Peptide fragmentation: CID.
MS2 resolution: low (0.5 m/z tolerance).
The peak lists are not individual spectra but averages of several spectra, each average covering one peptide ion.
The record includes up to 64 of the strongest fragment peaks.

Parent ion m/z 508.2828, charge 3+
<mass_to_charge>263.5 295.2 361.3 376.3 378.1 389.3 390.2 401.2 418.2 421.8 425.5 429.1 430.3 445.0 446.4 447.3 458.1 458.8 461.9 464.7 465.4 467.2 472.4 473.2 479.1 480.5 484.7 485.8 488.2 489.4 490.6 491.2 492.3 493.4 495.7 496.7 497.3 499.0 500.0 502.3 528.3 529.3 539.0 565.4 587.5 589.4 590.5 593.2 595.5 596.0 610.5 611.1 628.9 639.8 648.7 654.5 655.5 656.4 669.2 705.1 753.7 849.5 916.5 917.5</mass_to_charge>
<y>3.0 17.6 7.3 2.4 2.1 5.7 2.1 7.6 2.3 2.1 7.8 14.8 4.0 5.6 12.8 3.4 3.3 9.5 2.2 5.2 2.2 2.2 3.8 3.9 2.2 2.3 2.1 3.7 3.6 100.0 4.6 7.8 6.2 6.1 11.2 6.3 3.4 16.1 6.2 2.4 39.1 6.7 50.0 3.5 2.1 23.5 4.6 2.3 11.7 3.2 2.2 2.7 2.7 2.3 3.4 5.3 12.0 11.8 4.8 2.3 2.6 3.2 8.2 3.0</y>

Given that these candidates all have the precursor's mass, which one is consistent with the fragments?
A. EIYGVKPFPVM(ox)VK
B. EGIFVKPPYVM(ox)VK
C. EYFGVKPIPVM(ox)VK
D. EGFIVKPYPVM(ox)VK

The peptide is EGFIVKPYPVM(ox)VK (D). Count of matched b and y ions: 5 for A, 11 for B, 8 for C and 13 for D.

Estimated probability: 99%
Fragment ions: 295.2: y5(2+) | 429.1: b4-18 | 430.3: b4-18 iso1 | 446.4: y11(3+) | 458.8: b8-18(2+) | 489.4: y8(2+) | 528.3: b5-18 | 529.3: b5-18 iso1 | 539.0: y9(2+) | 589.4: y5 | 590.5: y5 iso1 | 595.5: y10(2+) | 849.5: y7 | 916.5: b8-18 | 917.5: b8-18 iso1